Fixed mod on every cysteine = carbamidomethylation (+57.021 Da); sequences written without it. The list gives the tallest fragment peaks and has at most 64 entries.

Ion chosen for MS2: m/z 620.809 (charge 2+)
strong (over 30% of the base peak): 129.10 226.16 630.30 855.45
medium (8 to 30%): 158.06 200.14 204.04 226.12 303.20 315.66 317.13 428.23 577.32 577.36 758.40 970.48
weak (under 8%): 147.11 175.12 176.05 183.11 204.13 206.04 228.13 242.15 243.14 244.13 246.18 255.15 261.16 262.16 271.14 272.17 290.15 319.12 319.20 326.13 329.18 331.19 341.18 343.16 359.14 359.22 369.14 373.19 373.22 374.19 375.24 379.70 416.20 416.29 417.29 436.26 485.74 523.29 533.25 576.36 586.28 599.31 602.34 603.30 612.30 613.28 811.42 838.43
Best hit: (carb)-NIDPKPCTPR (confident, 99%)
Elemental formula: C51H85N17O17S | Theoretical neutral mass: 1239.6030 Da | Matched intensity: 58% | Taxon: Homo sapiens | Precursor neutral mass: 1239.603 Da
Peak annotations: y1 = 175.12, y2 = 272.17, y3 = 373.22, y4 = 533.25, y5 = 630.30, y5++ = 315.66, y6 = 758.40, y6++ = 379.70, y7 = 855.45, y7++ = 428.23, y8 = 970.48, y8++ = 485.74, b1 = 158.06, b2 = 271.14, y2-NH3 = 255.15, y5-NH3 = 613.28, y7-NH3 = 838.43, b3-NH3 = 369.14, a2 = 243.14, parent-NH3++ = 612.30, internal PK = 226.16, internal DPK = 341.18, internal PCT = 359.14

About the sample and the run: Sample: Homo sapiens. The digesting enzyme was trypsin. Ions fragmented via HCD.